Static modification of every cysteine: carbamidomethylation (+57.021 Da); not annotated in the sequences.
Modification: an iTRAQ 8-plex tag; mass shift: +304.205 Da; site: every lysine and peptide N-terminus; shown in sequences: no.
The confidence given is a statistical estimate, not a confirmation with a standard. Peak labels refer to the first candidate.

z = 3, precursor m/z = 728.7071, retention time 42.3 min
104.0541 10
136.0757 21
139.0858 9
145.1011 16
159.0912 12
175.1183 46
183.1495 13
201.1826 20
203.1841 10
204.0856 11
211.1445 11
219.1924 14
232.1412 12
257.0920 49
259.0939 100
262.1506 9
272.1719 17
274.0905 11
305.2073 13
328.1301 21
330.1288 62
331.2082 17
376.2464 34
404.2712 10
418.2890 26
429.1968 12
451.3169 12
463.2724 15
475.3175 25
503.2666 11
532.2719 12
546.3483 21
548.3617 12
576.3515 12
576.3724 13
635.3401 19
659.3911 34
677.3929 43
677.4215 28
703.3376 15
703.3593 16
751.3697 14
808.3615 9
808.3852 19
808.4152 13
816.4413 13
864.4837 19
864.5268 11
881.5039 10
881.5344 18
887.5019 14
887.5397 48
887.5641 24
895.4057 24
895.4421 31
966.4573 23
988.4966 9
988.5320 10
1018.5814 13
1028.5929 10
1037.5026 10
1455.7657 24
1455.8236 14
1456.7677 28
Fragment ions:
175.12 → y1 +R
232.14 → y2 +G
331.21 → y3 +V
751.37 → y7
808.39 → y8 +G
895.44 → y9 +S
966.46 → y10 +A
1037.50 → y11 +A
576.37 → b3 +TGL
677.42 → b4 +T
887.54 → b6 +PL
1018.58 → b7 +M
659.39 → b4-H2O
548.36 → a3
104.05 → imm. M
136.08 → imm. Y
Proposed peptide: TGLTPLMEAASGGYAEVGR (very strong)
Modifications: only the fixed ones
Elemental formula: C87[13C]7H154N25[15N]O31S
Monoisotopic mass: 2183.1199 Da
Precursor error: -9.4 ppm
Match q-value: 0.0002
Neutral mass: 2183.099 Da
Residues the ladder does not order: T1-L3, P5-L6, G13-E16

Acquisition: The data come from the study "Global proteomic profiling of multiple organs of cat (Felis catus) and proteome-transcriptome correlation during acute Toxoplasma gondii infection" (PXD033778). Taxonomy: Felis catus. The sample: time: 7 days post-infection. Enzyme: trypsin. The measurements were made on TripleTOF 5600.